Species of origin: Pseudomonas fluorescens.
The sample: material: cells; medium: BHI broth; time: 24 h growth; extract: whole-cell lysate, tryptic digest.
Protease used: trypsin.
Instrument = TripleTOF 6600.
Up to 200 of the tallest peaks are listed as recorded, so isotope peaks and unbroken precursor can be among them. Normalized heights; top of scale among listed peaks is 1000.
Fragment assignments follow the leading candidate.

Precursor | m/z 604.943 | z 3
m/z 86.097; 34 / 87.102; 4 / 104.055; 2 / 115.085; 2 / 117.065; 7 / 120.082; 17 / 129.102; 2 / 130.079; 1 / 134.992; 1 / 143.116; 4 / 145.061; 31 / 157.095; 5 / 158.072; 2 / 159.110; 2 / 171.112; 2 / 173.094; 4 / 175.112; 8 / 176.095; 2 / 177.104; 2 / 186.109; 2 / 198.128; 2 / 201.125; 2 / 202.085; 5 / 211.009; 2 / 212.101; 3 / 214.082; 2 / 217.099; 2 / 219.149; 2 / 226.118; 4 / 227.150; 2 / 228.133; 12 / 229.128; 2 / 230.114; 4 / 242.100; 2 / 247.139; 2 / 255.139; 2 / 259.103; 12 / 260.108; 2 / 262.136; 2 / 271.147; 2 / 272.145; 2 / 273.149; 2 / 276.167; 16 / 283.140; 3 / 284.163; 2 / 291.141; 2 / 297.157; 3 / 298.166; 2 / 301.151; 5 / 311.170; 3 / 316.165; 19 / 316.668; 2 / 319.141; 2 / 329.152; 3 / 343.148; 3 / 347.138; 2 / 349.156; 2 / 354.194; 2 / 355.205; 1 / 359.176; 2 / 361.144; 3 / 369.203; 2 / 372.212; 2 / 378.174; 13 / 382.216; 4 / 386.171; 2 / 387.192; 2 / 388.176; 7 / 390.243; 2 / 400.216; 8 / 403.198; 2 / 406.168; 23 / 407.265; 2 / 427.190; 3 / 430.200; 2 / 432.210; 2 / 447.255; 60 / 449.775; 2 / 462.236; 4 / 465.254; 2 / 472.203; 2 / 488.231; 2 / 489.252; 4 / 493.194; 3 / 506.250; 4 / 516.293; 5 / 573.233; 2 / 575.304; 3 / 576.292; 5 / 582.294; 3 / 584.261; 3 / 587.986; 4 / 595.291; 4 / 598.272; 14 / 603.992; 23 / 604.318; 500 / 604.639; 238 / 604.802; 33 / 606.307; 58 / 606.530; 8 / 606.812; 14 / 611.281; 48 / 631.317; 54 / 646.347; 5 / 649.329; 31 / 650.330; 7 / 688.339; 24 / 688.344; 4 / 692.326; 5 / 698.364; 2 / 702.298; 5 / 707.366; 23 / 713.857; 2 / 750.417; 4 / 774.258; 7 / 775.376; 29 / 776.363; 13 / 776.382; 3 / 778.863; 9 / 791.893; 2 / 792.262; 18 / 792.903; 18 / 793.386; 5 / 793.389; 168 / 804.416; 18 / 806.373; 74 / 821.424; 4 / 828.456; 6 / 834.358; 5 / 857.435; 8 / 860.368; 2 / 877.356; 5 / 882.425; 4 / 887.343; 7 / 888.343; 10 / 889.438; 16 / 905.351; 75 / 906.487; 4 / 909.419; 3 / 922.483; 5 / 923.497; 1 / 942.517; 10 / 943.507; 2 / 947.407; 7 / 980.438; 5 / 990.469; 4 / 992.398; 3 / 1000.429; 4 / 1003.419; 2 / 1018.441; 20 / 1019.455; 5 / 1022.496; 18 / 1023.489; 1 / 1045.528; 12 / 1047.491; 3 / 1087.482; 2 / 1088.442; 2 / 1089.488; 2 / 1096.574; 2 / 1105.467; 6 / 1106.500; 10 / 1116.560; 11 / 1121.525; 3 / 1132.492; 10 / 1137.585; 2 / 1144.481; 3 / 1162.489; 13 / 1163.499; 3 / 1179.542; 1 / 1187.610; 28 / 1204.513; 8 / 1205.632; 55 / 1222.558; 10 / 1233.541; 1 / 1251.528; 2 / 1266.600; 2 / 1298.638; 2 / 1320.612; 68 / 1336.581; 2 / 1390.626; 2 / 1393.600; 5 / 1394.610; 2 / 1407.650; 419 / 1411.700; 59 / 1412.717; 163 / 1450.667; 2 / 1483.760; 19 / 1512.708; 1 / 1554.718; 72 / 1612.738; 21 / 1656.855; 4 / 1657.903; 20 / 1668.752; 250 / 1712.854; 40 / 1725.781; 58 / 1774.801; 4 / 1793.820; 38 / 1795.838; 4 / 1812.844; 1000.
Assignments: 276.17 (y2 +TR) | 506.25 (y4 +TE) | 611.28 (y9^2+) | 1320.61 (y10 +V) | 1407.65 (y11 +S) | 1554.72 (y12 +F) | 806.37 (y13^2+ +G) | 1668.75 (y14 +G) | 1725.78 (y15 +G) | 145.06 (b2 +SG) | 202.09 (b3 +G) | 259.10 (b4 +G) | 406.17 (b5 +F) | 1089.49 (y8-NH3) | 1204.51 (y9-NH3) | 117.07 (a2) | 319.14 (GGGF internal) | 120.08 (F immonium) | 260.11 (b4 13C)
Leading candidate: SGGGFSVDEERWTETR [99%]
Modified residues: none | Explained intensity: 24% | Bond coverage: 9 of 15 | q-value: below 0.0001 | Measured neutral mass: 1811.807 Da | Residues whose order the peaks leave open: D8-W12, T13-E14, T15-R16
Probable second peptide in the scan: VGATAPQAAGVIHTDFEK [z=3] - 228.13 (b3) | 400.22 (b5) | 889.44 (y7) | 923.50 (b11) | 1045.53 (y9) | 1187.61 (y11) | 1412.72 (y13) | 1483.76 (y14) | 1712.85 (y17)